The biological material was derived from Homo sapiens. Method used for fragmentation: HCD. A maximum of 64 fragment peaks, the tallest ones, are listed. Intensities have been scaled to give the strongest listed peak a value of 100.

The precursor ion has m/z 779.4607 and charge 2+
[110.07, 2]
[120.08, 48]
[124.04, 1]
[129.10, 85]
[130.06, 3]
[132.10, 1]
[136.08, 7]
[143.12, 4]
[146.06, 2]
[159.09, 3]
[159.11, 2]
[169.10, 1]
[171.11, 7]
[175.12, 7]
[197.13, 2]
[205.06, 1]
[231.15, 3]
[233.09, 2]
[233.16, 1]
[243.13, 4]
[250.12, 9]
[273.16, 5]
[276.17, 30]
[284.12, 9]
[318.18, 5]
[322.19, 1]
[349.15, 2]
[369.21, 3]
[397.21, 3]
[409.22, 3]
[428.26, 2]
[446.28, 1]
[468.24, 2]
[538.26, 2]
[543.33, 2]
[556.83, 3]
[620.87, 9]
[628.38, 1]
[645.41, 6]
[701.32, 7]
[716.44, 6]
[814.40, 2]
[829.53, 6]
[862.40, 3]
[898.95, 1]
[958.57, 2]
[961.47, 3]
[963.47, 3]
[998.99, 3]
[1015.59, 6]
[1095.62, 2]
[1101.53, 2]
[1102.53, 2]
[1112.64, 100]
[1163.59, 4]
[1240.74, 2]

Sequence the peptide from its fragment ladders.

The 2+ precursor at m/z 779.4607 corresponds to a neutral mass of 1556.907 Da.

For the y series, read from the C-terminus and start from water plus a proton (19.018):
y1 175.12: +156.10 = R
y2 322.19: +147.07 = F
y 645.41: +323.22 = an open gap
y 716.44: +71.03 = A
y 829.53: +113.09 = L/I
y 958.57: +129.04 = E
y 1015.59: +57.02 = G
y 1112.64: +97.05 = P
y 1240.74: +128.10 = K
From: last y ion; to: whole peptide (MH+); difference: 317.17 = an open gap

For the b series, read from the N-terminus and start from a proton (1.007):
b2 171.11: +170.10 = perhaps A + V, or G + L/I (order unknown)
b3 318.18: +147.07 = F
b4 446.28: +128.10 = K
b5 543.33: +97.05 = P

What the steps support is (170.10 Da)FKPGELA(323.22 Da)FR; they leave the rest open. I and L are not distinguished.

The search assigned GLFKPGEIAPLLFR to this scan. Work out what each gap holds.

Gap 170.10 -> GL (170.106)
Gap 323.22 -> PLL (323.221)
Total: 1556.908 Da calculated, 1556.907 Da from the precursor.

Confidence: high, 99%
Fragment assignments: 120.08 is imm(F) | 143.12 is a(2) | 169.10 is AP internal | 171.11 is b(2) | 175.12 is y(1) | 243.13 is EI internal | 276.17 is FK internal | 284.12 is PGE internal | 318.18 is b(3) | 322.19 is y(2) | 397.21 is PGEI internal | 428.26 is b(4)-H2O | 446.28 is b(4) | 468.24 is PGEIA internal | 543.33 is b(5) | 556.83 is y(10)++ | 620.87 is y(11)++ | 628.38 is y(5)-NH3 | 645.41 is y(5) | 716.44 is y(6) | 829.53 is y(7) | 958.57 is y(8) | 1015.59 is y(9) | 1095.62 is y(10)-NH3 | 1112.64 is y(10) | 1240.74 is y(11)